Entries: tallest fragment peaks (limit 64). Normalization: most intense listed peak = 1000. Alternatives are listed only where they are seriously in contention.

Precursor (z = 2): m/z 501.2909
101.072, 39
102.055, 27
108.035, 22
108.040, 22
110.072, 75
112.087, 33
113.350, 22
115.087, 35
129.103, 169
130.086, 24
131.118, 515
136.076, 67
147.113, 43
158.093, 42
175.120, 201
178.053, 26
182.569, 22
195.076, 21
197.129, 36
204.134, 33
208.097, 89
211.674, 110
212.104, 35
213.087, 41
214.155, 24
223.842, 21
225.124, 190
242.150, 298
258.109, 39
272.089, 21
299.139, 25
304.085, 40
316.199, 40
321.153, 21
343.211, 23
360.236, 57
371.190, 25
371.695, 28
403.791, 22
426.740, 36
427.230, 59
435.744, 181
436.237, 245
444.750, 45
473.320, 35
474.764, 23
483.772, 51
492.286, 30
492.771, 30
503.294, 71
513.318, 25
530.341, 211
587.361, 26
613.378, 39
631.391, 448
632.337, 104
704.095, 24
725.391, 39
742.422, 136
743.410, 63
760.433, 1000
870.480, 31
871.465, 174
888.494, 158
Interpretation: LQETGLRGK
Estimated probability: 99%
Modifications: none
Calculated monoisotopic mass: 1000.5665 Da
Share of listed intensity explained: 66%
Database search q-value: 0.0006
Species: Homo sapiens
Assignments: 101.07 = immonium Q | 102.06 = immonium E | 112.09 = immonium R-NH3 | 129.10 = y(1)-H2O+ | 130.09 = y(1)-NH3+ | 147.11 = y(1)+ | 204.13 = y(2)+ | 214.16 = a(2)+ | 225.12 = b(2)-NH3+ | 242.15 = b(2)+ | 258.11 = internal-QE | 316.20 = y(6)++ | 343.21 = y(3)-NH3+ | 360.24 = y(3)+ | 371.19 = b(3)+ | 435.74 = y(8)-H2O++ | 436.24 = y(8)-NH3++ | 444.75 = y(8)++ | 473.32 = y(4)+ | 492.29 = prec-H2O++ | 513.32 = y(5)-NH3+ | 530.34 = y(5)+ | 613.38 = y(6)-H2O+ | 631.39 = y(6)+ | 742.42 = y(7)-H2O+ | 743.41 = y(7)-NH3+ | 760.43 = y(7)+ | 870.48 = y(8)-H2O+ | 871.47 = y(8)-NH3+ | 888.49 = y(8)+

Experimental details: The specimen is from Homo sapiens. Conditions of this sample: strain: SK-LMS-1; material: cell lysate; genotype: HDAC4-GFP expression; treatment: HDAC4-GFP pull-down (GFP-Trap beads); extract: immunoprecipitate, in-gel trypsin digest; method: nano LC-MS/MS, Top20 data-dependent acquisition. Protease for the digest: trypsin. Fragmentation mode: HCD.